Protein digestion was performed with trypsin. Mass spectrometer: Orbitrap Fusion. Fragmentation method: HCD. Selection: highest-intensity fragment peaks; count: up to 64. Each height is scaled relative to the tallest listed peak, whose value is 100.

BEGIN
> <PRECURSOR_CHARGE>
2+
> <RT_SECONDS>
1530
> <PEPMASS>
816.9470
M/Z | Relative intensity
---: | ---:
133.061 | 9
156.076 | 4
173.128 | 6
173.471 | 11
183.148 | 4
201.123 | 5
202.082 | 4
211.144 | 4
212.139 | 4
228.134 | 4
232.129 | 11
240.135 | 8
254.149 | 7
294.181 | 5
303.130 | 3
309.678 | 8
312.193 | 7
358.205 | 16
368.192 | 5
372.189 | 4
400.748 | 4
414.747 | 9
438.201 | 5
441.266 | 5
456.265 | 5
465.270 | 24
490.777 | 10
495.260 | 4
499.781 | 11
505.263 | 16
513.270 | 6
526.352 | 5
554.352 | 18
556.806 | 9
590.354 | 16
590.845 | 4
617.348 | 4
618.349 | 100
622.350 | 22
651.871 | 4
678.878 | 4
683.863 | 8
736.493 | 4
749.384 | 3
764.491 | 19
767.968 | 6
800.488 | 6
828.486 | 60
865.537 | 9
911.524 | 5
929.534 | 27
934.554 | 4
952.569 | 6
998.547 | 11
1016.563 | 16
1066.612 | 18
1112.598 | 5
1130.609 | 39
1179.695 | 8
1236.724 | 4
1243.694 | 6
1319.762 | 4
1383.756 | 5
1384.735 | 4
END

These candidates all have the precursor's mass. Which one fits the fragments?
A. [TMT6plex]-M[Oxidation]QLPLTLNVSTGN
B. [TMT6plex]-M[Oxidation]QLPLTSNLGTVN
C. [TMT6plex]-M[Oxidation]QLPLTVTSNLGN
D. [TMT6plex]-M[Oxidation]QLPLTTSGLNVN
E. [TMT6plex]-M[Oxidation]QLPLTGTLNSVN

B. Match counts for b and y ions: 5 for A, 9 for B, 5 for C, 6 for D and 6 for E.

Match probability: 99%
Ion assignments: 133.061 [y1], 173.128 [internal TV-CO], 183.148 [internal LP-CO], 201.123 [internal TV], 202.082 [internal SN], 211.144 [internal LP], 228.134 [internal NL], 232.129 [y2], 294.181 [internal PLT-H2O], 303.130 [internal TSN], 312.193 [internal PLT], 372.189 [y4-H2O], 441.266 [b2-CH4SO], 505.263 [b2], 513.270 [internal PLTSN], 554.352 [b3-CH4SO], 590.354 [a3], 618.349 [b3], 764.491 [b5-CH4SO], 800.488 [a5], 828.486 [b5], 865.537 [b6-CH4SO], 911.524 [b6-H2O], 929.534 [b6], 952.569 [b7-CH4SO], 998.547 [b7-H2O], 1016.563 [b7], 1066.612 [b8-CH4SO], 1112.598 [b8-H2O], 1130.609 [b8], 1179.695 [b9-CH4SO], 1236.724 [b10-CH4SO], 1243.694 [b9], 1383.756 [b11-H2O], 1384.735 [b11-NH3]